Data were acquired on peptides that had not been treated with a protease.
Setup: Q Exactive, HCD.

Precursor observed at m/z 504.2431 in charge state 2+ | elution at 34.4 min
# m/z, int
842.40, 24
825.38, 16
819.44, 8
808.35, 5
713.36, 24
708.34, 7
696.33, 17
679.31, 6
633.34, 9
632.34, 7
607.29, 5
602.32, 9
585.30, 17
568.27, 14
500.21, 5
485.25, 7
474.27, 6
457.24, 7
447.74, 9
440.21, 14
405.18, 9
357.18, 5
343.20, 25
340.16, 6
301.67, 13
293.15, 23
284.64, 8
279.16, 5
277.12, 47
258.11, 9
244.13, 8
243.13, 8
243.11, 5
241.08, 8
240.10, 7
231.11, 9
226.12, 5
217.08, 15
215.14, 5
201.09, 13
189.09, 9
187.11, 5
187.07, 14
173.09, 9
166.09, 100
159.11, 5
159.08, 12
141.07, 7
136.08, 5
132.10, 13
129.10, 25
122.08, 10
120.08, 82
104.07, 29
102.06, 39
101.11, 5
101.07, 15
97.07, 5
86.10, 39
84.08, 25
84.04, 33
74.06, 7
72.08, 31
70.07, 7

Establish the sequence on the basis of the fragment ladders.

The precursor appears at m/z 504.2431 with charge 2+; its neutral mass is 1006.472 Da.

The b ladder begins at 1.007 (a proton) and is read from the N-terminus:
b2 244.13: +243.12 = maybe D + K, or R + S; order not shown
b3 343.20: +99.07 = V
b4 457.24: +114.04 = N
b5 585.30: +128.06 = Q
b6 713.36: +128.06 = Q
b7 842.40: +129.04 = E
Final b -> MH+ less water: 147.07 = F

What the steps support is <gap 243.12>VNQQEF; they leave the rest open.

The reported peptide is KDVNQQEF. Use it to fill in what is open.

243.12 = KD (calculated 243.122)
Peptide mass: 1006.472 Da (calculated).

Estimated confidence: almost certain
Assignments: 166.09 -> y_1, 120.08 -> immonium F, 277.12 -> y_2-H2O, 102.06 -> immonium E, 84.04 -> immonium E-H2O, 72.08 -> immonium V, 343.20 -> b_3, 84.08 -> immonium K-NH3, 842.40 -> b_7, 713.36 -> b_6, 293.15 -> b_5 2+, 696.33 -> b_6-NH3, 585.30 -> b_5, 825.38 -> b_7-NH3, 101.07 -> immonium Q, 440.21 -> b_4-NH3, 568.27 -> b_5-NH3, 405.18 -> y_3-H2O, 258.11 -> int. QE, 244.13 -> b_2, 284.64 -> b_5-NH3 2+, 240.10 -> int. QE-H2O, 457.24 -> b_4, 243.11 -> int. NQ, 101.11 -> a_1, 357.18 -> b_6 2+, 226.12 -> b_2-H2O